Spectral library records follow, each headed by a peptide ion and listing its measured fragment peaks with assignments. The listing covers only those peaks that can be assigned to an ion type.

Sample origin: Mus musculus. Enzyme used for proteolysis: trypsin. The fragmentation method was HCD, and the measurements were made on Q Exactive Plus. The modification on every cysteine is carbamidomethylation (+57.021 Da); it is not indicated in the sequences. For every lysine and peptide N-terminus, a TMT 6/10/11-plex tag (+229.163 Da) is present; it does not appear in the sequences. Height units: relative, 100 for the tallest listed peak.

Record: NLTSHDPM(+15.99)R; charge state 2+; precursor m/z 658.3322
110.0713 12 Imm-H
112.0870 4 Imm-R-17
158.0919 5 y1-17
175.1183 28 y1
230.1692 42 whole tag
316.2162 4 a1
340.1241 2 int(SHD)
344.2115 15 b1
355.2073 100 y3-64
419.2054 22 y3
429.3015 5 a2
441.1718 2 int(TSHD)
449.2351 7 b6(2+)
457.2946 12 b2
558.3424 11 b3
626.3335 56 prec-64(2+)
627.3648 2 b4-18
645.3749 8 b4
754.4366 5 a5
782.4293 6 b5
880.4366 2 b6-17
897.4595 48 b6
ID confidence: 99%